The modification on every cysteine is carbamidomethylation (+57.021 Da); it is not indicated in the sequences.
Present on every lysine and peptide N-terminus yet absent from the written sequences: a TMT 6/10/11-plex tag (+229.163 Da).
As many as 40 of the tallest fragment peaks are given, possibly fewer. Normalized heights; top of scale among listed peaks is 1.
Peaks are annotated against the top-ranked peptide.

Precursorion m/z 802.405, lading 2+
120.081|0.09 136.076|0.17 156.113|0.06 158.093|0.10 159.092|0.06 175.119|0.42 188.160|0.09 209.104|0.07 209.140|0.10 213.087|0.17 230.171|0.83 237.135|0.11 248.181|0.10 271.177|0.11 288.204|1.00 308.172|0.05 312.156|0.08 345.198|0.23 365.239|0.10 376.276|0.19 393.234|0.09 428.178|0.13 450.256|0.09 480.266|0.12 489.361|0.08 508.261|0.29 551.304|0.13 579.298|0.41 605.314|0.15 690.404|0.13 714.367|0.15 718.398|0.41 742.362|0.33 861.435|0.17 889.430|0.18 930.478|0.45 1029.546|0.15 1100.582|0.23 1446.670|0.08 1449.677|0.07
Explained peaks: 175.119 [y_1 +R] | 288.204 [y_2 +L] | 393.234 [b_1 +Y] | 450.256 [b_2 +G] | 579.298 [b_3 +E] | 742.362 [b_4 +Y] | 889.430 [b_5 +F] | 158.093 [y_1-NH3] | 271.177 [y_2-NH3] | 365.239 [a_1] | 551.304 [a_3] | 714.367 [a_4] | 861.435 [a_5] | 428.178 [int(PGTGD)] | 120.081 [imm F] | 136.076 [imm Y] | 230.171 [whole tag]
Rank 1: YGEYFPGTGDLR - 99%
Mods: only the fixed ones
Elemental formula: C71[13C]4H107N16[15N]O22
Intensity explained: 57%
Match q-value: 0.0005

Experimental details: Species of origin: Mus musculus. Sample details: material: spinal cord, Triton X-100 insoluble fraction; extract: 0.5% Triton X-100 insoluble fraction. The protein sample was treated with trypsin for digestion. MS used: Orbitrap Fusion Lumos.